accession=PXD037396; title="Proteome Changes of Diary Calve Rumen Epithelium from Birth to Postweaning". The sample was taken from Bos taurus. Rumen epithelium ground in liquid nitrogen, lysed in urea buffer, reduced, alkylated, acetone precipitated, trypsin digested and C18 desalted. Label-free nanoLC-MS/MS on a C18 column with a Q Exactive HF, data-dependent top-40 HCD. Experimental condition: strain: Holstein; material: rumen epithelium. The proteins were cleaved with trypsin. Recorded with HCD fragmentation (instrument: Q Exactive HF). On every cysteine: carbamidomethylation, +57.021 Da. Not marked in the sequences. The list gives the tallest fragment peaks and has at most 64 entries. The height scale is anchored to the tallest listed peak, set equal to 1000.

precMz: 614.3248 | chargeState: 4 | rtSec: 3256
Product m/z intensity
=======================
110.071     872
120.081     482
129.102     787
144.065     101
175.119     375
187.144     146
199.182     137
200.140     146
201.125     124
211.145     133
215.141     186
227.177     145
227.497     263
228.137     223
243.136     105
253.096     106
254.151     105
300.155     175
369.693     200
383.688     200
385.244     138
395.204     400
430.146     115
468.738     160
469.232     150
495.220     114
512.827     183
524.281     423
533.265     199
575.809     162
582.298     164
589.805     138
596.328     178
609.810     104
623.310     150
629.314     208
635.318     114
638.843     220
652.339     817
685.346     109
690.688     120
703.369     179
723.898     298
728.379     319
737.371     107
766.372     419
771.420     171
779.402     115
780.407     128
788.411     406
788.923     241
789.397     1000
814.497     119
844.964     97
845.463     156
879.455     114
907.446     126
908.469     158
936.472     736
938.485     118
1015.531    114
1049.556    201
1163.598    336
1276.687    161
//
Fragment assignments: 175.119 y1+ +R; 524.281 y4+ +YSV; 652.339 y5+ +Q; 789.397 y6+ +H; 395.204 y6++; 936.472 y7+ +F; 468.738 y7++; 1049.556 y8+ +I; 1163.598 y9+ +N; 582.298 y9++; 1276.687 y10+ +I; 638.843 y10++; 723.898 y12++ +GI; 788.411 y13++ +E; 844.964 y14++ +L; 690.688 y17+++ +EDH; 728.379 y18+++ +L; 144.065 b1+ +[Acetyl]-T; 385.244 b3+ +KL; 629.314 b5+ +ED; 766.372 b6+ +H; 383.688 b6++; 879.455 b7+ +L; 533.265 b9++ +EG; 589.805 b10++ +I; 703.369 b12++ +IN; 635.318 y5-NH3+; 779.402 y13-H2O++; 254.151 b2-H2O+; 199.182 int II-CO; 227.177 int II; 243.136 int LE; 300.155 int LEG; 495.220 int LEDH; 110.071 immonium H; 120.081 immonium F; 845.463 y14++ isotope
Likeliest peptide: [Acetyl]-TKLEDHLEGIINIFHQYSVR
Conf.: almost certain, 99%
Molecular formula: C111H172N30O33 | Theoretical neutral mass: 2453.2703 Da | Precursor error: -0.1 ppm | Matched intensity: 69% | Protein's organism: Bos taurus